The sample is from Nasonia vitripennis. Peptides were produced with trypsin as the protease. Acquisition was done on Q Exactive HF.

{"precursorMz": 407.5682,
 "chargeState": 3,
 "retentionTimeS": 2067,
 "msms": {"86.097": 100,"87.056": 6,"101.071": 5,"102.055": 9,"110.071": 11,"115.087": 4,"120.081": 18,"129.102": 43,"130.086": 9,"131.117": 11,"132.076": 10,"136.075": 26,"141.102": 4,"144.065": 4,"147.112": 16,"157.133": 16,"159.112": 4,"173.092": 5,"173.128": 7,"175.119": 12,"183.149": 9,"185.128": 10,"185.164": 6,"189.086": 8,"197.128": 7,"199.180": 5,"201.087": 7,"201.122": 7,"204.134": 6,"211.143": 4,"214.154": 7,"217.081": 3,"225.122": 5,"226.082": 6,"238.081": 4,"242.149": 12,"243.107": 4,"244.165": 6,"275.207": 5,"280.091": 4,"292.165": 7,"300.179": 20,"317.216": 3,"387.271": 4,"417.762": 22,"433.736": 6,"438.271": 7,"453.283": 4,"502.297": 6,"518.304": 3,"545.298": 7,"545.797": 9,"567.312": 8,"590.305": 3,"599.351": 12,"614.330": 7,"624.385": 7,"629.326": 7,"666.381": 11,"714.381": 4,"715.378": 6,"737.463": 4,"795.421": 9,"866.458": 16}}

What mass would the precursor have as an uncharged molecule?
Evaluating 3 × (m/z − 1.00728) gives 1219.683 Da.

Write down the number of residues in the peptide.
10 residues long.

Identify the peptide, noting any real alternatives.
IQIAEVEYKK
Confidence: near certain, 99%

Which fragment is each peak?
  86.10 Imm-L/I
  101.07 Imm-Q
  102.06 Imm-E
  129.10 y(1)-H2O
  130.09 y(1)-NH3
  136.08 Imm-Y
  147.11 y(1)
  214.15 a(2)
  225.12 b(2)-NH3
  242.15 b(2)
  275.21 y(2)
  433.74 y(7) 2+
  438.27 y(3)
  545.30 y(9)-H2O 2+
  545.80 y(9)-H2O 2+ isotope
  567.31 y(4)
  666.38 y(5)
  795.42 y(6)
  866.46 y(7)